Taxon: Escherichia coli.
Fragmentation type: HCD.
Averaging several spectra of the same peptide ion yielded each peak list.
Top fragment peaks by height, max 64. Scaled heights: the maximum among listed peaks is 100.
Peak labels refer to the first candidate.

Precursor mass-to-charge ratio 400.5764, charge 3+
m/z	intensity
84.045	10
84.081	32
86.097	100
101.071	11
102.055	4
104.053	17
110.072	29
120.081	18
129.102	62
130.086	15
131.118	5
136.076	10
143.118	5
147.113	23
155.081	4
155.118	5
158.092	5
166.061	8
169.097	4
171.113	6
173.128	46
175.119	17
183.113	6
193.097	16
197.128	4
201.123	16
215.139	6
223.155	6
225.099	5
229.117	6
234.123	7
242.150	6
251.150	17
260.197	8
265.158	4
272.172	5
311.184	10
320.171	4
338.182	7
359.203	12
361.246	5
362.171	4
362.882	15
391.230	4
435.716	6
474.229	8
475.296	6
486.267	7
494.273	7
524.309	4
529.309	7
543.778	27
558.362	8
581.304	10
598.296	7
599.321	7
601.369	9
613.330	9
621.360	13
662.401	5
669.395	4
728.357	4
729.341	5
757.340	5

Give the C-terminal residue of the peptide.
Lysine (K)

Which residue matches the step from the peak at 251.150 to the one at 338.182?
Peak-to-peak difference 87.032; matches serine (S), residue mass 87.032.

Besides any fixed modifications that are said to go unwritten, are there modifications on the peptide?
No, none.

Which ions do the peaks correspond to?
86.097,L/I immonium
129.102,y1-H2O
84.081,K-NH3 immonium
110.072,H immonium
147.113,y1
251.150,b2
130.086,y1-NH3
362.882,y9³⁺
621.360,y5
311.184,y5²⁺
136.076,Y immonium
260.197,y2
338.182,b3
223.155,a2
361.246,y3
362.171,int PYT
320.171,b3-H2O
524.309,y4

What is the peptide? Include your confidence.
1. LHSLKPYTLK (prob. 0.99)